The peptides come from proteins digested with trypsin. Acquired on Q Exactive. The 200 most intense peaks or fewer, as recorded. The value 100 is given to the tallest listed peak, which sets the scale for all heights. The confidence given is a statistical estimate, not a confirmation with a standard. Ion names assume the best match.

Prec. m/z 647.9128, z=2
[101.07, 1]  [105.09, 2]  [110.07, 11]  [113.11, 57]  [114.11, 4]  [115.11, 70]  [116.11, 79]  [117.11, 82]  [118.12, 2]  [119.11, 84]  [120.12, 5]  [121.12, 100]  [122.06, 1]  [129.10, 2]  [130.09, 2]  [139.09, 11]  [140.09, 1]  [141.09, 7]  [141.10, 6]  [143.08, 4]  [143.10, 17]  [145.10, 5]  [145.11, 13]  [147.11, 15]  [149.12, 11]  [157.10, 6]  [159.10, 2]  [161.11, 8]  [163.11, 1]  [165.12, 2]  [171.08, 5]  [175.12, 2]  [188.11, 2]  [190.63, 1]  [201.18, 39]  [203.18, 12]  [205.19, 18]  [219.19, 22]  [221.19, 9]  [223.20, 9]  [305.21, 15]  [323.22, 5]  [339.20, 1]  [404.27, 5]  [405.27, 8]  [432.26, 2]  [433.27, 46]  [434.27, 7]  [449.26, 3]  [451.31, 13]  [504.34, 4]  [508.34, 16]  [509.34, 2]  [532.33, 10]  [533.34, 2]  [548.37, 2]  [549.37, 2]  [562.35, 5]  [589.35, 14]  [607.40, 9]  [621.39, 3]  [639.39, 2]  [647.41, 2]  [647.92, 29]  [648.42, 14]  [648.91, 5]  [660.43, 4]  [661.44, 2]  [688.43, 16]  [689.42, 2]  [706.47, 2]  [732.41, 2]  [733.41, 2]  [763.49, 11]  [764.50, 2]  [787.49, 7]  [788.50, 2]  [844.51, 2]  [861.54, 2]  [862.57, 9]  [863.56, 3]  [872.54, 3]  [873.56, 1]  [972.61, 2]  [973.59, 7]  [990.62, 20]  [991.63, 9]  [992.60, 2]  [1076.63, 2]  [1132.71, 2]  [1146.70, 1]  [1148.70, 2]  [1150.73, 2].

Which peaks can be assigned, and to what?
imm(Q) 101.07 | reporter ion 113.11 | reporter ion 114.11 | reporter ion 115.11 | reporter ion 116.11 | reporter ion 117.11 | reporter ion 118.12 | reporter ion 119.11 | reporter ion 120.12 | reporter ion 121.12 | cleaved tag 305.21 | a1 405.27 | b1 433.27 | b1 13C 434.27 | y1 451.31 | a2 504.34 | y2 508.34 | y2 13C 509.34 | b2 532.33 | b2 13C 533.34 | b3 589.35 | y3 607.40 | precursor-NH3++ 639.39 | precursor++ 647.92 | precursor++ 13C 648.42 | a4 660.43 | a4 13C 661.44 | b4 688.43 | b4 13C 689.42 | y4 706.47 | y5 763.49 | y5 13C 764.50 | b5 787.49 | b6 844.51

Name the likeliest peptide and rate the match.
[+304.2054]-QVGVVGK[+304.2054]
Estimated confidence: 90%

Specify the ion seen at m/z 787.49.
mz=787.49; ion=b5; description=the first 5 residues (QVGVV), charge 1+